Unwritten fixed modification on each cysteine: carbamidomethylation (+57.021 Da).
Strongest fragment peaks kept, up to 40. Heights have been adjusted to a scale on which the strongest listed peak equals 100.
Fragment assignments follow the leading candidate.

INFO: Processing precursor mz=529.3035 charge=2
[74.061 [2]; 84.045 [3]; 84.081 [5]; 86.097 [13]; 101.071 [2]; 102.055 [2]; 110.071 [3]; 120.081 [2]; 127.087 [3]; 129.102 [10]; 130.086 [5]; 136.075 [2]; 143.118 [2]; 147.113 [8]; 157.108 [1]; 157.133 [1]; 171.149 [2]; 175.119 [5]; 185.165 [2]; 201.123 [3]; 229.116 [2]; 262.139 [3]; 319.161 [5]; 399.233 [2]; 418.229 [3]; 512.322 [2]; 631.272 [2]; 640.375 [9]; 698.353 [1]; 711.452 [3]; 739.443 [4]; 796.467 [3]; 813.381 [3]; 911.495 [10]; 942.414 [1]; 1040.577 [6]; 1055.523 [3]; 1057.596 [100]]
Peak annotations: y1+ +K = 147.11, y2+ +D = 262.14, y3+ +G = 319.16, y4+ +V = 418.23, b3+ +RIE = 399.23, b4+ +L = 512.32, b5+ +Q = 640.38, b6+ +V = 739.44, b7+ +G = 796.47, b8+ +D = 911.50, y1-H2O+ = 129.10, y1-NH3+ = 130.09, a6+ = 711.45, parent+ = 1057.60, imm. E-H2O = 84.05, imm. K-NH3 = 84.08, imm. L/I = 86.10, imm. Q = 101.07, imm. E = 102.06
ID: RIELQVGDK (confidence 99%)
Calculated monoisotopic mass: 1056.5928 Da | Matched intensity: 80% | Bond coverage: 6 of 8 | Observed mass: 1056.592 Da | Order not shown by the fragments: R1-E3

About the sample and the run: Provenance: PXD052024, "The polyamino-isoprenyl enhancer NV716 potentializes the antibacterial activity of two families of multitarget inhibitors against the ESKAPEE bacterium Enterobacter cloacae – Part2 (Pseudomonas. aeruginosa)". Organism of origin: Pseudomonas aeruginosa BWHPSA046. Recorded for this sample: strain: PAO1; material: total cell lysate; extract: streptavidin enrichment of desthiobiotin-clicked proteins. The digest was prepared with trypsin. The instrument in this experiment was Q Exactive Plus. Processing: isotope clusters collapsed and converted to charge 1; other peaks left as measured.